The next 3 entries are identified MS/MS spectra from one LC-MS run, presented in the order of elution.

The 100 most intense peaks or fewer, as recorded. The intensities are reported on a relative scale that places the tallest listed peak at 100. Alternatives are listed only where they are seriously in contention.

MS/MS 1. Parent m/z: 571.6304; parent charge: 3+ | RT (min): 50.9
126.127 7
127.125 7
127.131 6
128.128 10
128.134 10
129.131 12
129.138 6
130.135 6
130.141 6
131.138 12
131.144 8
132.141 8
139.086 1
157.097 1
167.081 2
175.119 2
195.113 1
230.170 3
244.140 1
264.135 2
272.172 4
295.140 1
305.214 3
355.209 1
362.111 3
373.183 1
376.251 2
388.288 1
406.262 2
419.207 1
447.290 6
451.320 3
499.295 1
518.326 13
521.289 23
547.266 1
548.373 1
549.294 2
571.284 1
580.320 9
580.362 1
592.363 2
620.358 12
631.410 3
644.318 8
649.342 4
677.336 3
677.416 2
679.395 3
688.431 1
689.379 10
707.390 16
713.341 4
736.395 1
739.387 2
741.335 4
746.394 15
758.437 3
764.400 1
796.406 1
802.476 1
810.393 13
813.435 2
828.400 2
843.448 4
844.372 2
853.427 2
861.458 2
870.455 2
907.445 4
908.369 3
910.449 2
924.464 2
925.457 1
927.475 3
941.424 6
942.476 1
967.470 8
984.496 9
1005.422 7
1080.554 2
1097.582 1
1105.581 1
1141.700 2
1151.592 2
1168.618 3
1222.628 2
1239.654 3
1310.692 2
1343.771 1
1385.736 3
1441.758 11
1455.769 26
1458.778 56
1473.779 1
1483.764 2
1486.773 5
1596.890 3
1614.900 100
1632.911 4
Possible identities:
* (tmtpro)-AAALGGGGGGLRES(ph)R (high, 90%)
Ions assigned:
126.127,reporter ion
127.125,reporter ion
127.131,reporter ion
128.128,reporter ion
128.134,reporter ion
129.131,reporter ion
129.138,reporter ion
130.135,reporter ion
130.141,reporter ion
131.138,reporter ion
131.144,reporter ion
132.141,reporter ion
175.119,y1
244.140,y2-H3PO4
305.214,intact tag
373.183,y3-H3PO4
376.251,b1
447.290,b2
518.326,b3
549.294,y12-H3PO4++
631.410,b4
688.431,b5
802.476,b7
813.435,y8-H3PO4
870.455,y9-H3PO4
927.475,y10-H3PO4
984.496,y11-H3PO4
1097.582,y12-H3PO4
1168.618,y13-H3PO4
1239.654,y14-H3PO4

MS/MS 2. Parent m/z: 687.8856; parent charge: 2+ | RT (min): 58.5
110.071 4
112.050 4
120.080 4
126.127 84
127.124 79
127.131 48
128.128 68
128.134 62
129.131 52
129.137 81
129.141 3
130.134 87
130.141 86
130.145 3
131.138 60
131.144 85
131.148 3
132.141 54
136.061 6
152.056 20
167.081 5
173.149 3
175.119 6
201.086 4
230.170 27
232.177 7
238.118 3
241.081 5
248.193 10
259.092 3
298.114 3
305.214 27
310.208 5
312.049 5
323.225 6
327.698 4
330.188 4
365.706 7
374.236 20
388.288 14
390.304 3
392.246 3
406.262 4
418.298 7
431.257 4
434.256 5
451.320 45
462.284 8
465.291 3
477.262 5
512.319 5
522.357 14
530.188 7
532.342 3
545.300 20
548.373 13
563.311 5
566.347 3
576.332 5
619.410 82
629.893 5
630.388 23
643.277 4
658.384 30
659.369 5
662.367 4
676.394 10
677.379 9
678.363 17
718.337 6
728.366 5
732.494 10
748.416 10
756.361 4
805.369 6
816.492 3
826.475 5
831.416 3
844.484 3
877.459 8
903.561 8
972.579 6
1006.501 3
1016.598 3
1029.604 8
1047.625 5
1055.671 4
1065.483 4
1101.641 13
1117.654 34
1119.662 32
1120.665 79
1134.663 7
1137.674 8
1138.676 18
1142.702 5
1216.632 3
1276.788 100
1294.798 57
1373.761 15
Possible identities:
* (tmtpro)-S(ph)GNLPAK(tmtpro) (very high, 99%)
Ions assigned:
126.127,reporter ion
127.124,reporter ion
127.131,reporter ion
128.128,reporter ion
128.134,reporter ion
129.131,reporter ion
129.137,reporter ion
129.141,reporter ion
130.134,reporter ion
130.141,reporter ion
130.145,reporter ion
131.138,reporter ion
131.144,reporter ion
131.148,reporter ion
132.141,reporter ion
305.214,intact tag
431.257,b2-H3PO4
451.320,y1
522.357,y2
545.300,b3-H3PO4
619.410,y3
643.277,b3
658.384,b4-H3PO4
728.366,a4
732.494,y4
756.361,b4
826.475,b6-H3PO4
903.561,y6

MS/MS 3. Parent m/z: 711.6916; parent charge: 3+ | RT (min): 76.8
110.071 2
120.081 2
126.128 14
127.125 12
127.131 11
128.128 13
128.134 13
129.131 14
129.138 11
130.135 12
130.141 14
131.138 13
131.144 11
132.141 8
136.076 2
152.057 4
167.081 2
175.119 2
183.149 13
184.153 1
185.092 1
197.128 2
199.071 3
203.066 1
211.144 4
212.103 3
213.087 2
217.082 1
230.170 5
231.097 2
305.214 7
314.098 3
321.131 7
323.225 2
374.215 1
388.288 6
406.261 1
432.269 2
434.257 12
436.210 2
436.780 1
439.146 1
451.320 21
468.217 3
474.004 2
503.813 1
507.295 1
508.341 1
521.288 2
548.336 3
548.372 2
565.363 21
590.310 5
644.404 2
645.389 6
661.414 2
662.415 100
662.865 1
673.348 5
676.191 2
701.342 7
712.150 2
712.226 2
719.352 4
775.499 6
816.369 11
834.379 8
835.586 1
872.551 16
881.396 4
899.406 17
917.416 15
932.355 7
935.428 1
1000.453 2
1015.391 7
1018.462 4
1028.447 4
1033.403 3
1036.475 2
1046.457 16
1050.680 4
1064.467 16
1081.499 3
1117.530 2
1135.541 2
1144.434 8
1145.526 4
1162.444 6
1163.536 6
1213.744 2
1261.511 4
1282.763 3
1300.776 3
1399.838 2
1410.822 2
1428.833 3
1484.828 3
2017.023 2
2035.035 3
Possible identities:
* (tmtpro)-ESS(ph)EDTEVPLPNK(tmtpro) (very high, 98%)
Ions assigned:
126.128,reporter ion
127.125,reporter ion
127.131,reporter ion
128.128,reporter ion
128.134,reporter ion
129.131,reporter ion
129.138,reporter ion
130.135,reporter ion
130.141,reporter ion
131.138,reporter ion
131.144,reporter ion
132.141,reporter ion
183.149,int(PL-CO)
184.153,int(PL-CO) isotope
197.128,int(VP)
199.071,int(DT-H2O)
211.144,int(PL)
212.103,int(PN)
213.087,int(TE-H2O)
217.082,int(DT)
231.097,int(TE)
305.214,intact tag
406.261,a1
434.257,b1
436.780,y5++
451.320,y1
521.288,b2
548.336,y2-NH3
565.363,y2
590.310,b3-H3PO4
644.404,y3-H2O
645.389,y3-NH3
662.415,y3
719.352,b4-H3PO4
775.499,y4
834.379,b5-H3PO4
872.551,y5
932.355,b5
935.428,b6-H3PO4
1015.391,b6-H2O
1033.403,b6
1064.467,b7-H3PO4
1144.434,b7-H2O
1162.444,b7
1163.536,b8-H3PO4
1261.511,b8

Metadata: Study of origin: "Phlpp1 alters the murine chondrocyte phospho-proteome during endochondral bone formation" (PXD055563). Species: Mus musculus. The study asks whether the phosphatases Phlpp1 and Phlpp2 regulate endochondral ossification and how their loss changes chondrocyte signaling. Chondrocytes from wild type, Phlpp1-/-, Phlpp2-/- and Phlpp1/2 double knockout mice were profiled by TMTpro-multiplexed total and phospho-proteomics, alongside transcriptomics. Conditions of this sample: material: chondrocytes; extract: phosphopeptide enriched (Fe-NTA); fraction: 10. The proteins underwent trypsin digestion. The peptides were measured on Orbitrap Fusion Lumos.